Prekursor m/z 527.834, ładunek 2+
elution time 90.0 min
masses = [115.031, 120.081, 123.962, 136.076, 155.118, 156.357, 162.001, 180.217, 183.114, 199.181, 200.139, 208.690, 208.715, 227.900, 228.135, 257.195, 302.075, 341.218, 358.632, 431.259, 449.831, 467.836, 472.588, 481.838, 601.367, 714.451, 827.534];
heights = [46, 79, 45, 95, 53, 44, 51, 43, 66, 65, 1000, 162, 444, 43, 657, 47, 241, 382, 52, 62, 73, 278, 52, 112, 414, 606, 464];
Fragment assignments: y4 at 431.259, y6 +GL at 601.367, y7 +I at 714.451, y8 +I at 827.534, b2 +NL at 228.135, b3 +I at 341.218, a2 at 200.139
Proposed peptides:
1. NLIIGLGNIK	90%
Modified residues: none | Elemental formula: C48H87N13O13 | Bonds covered: 4 of 9 | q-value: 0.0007 | Source protein: DNA polymerase III subunit alpha (BSQ49_06455, A0A3Q8CDC3) | Protein positions: 805-814 | Protein's organism: Liquorilactobacillus hordei | Stretches of unproven order: N1-L2, G5-L6, G7-K10

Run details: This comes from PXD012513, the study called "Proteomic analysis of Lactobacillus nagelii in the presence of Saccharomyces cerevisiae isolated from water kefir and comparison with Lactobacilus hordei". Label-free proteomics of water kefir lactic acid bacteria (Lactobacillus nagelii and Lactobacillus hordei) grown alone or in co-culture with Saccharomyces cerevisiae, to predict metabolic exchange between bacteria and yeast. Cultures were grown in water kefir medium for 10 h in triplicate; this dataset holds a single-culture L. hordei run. Recorded for this sample: organism: Liquorilactobacillus hordei; strain: TMW 1.1822; material: whole culture cells; treatment: none (single culture); time: 10 hour; medium: water kefir medium. The proteins were cleaved with trypsin. Fragment spectra were generated by HCD and measured on Q Exactive HF.